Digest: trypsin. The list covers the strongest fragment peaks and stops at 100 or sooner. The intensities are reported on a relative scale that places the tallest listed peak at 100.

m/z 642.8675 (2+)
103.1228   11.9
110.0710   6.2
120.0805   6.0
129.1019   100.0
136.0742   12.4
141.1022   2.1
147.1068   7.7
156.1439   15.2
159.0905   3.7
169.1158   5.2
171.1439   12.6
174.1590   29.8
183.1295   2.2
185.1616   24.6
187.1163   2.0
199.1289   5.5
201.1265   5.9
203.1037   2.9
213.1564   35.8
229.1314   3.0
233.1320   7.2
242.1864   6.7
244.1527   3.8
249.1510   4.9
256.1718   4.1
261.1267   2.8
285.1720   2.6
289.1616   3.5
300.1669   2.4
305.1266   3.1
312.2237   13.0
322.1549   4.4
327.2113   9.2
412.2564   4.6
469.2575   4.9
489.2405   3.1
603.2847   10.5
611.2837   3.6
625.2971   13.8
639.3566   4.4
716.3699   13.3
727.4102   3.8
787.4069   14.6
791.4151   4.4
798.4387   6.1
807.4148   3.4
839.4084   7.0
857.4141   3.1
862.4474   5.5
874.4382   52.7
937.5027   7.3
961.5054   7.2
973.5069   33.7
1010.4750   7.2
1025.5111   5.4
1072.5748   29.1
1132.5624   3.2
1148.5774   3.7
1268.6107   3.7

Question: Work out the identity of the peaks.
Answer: 289.1616 y2; 489.2405 y4; 603.2847 y5; 716.3699 y6; 787.4069 y7; 874.4382 y8; 973.5069 y9; 1072.5748 y10; 857.4141 y8-NH3

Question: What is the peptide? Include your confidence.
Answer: LVVVSAINAENR (prob. 0.99)

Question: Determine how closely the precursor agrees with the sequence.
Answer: The calculated value is m/z 642.8672, and the resulting error is +0.5 ppm.

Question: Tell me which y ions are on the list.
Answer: y2, y4, y5, y6, y7, y8, y9 and y10.

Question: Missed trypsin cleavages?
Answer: None present.

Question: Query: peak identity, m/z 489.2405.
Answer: Ion y4 is the peak at m/z 489.2405: the last 4 residues (AENR), charge 1+.